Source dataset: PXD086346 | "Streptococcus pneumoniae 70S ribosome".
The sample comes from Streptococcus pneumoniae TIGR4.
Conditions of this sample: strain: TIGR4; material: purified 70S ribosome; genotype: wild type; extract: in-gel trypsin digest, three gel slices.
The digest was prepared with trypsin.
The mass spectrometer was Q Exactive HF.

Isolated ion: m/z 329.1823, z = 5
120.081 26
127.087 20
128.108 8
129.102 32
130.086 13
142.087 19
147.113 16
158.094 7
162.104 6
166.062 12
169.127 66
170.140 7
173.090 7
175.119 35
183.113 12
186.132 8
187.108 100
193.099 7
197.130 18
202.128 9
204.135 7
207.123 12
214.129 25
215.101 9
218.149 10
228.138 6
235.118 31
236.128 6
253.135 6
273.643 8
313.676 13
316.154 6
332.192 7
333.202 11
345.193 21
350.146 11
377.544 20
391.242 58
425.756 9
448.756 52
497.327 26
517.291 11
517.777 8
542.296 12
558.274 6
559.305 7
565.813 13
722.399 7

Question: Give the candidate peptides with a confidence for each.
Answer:
- DVTPVPHN[Deamidated]GARPPKR [near certain, 99%]

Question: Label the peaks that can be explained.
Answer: 158.094: y1-NH3, 175.119: y1, 187.108: a2, 197.130: int(PV), 207.123: int(PH-CO), 215.101: b2, 235.118: int(PH), 316.154: b3, 345.193: y9^3, 350.146: int(PHN[Deamidated]), 377.544: y10^3, 391.242: y7^2, 448.756: y8^2, 497.327: y4, 517.291: y9^2, 565.813: y10^2

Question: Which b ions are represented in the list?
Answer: b2 and b3.